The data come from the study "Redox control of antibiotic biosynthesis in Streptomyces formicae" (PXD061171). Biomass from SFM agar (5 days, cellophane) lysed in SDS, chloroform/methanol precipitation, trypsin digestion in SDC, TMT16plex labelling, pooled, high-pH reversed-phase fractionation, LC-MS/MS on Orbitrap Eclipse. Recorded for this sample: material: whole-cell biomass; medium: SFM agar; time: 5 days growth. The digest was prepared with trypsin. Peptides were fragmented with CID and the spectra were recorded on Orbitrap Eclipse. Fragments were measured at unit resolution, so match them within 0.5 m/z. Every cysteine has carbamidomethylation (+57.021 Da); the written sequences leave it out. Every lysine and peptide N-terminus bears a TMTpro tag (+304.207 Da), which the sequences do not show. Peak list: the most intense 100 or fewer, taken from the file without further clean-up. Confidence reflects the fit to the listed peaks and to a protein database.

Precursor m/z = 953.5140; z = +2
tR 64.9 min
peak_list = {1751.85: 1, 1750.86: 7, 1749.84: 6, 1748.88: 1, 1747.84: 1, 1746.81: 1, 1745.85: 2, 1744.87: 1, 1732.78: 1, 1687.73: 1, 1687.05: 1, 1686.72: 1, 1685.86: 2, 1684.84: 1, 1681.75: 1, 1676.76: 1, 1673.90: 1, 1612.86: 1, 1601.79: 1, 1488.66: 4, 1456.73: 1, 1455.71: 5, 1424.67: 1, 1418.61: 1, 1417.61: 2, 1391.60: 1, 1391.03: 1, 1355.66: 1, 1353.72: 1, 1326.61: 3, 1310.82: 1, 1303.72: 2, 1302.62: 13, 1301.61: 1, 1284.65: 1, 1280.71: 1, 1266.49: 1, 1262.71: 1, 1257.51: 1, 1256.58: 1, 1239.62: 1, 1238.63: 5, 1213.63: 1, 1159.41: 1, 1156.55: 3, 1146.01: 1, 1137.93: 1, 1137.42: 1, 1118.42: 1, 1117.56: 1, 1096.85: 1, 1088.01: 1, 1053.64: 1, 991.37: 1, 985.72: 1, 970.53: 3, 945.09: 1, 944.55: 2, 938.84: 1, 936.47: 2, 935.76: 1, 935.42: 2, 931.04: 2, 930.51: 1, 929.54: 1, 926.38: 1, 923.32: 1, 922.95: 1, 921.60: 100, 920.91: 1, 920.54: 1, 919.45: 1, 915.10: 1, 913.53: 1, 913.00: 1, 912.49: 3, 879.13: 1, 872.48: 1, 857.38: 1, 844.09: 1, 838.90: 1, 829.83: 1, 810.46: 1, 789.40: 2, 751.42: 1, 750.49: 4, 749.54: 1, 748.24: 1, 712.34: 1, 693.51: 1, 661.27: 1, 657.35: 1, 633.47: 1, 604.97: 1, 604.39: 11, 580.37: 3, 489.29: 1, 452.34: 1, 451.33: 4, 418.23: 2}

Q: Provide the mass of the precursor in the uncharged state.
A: Subtract 1.00728 from the m/z and multiply the result by 2: 1905.013 Da.

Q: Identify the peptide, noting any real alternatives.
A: LADGQM[Oxidation]GYGLEK
ID confidence: 0.99
Competing matches: nothing close

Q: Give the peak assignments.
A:
m/z 451.33: y1
m/z 580.37: y2
m/z 750.49: y4
m/z 970.53: y6
m/z 1302.62: y9
m/z 1488.66: y11
m/z 418.23: b1
m/z 604.39: b3
m/z 936.47: b6
m/z 1156.55: b8
m/z 1326.61: b10
m/z 1455.71: b11
m/z 452.34: y1 iso1
m/z 751.42: y4 iso1
m/z 1303.72: y9 iso1
m/z 1456.73: b11 iso1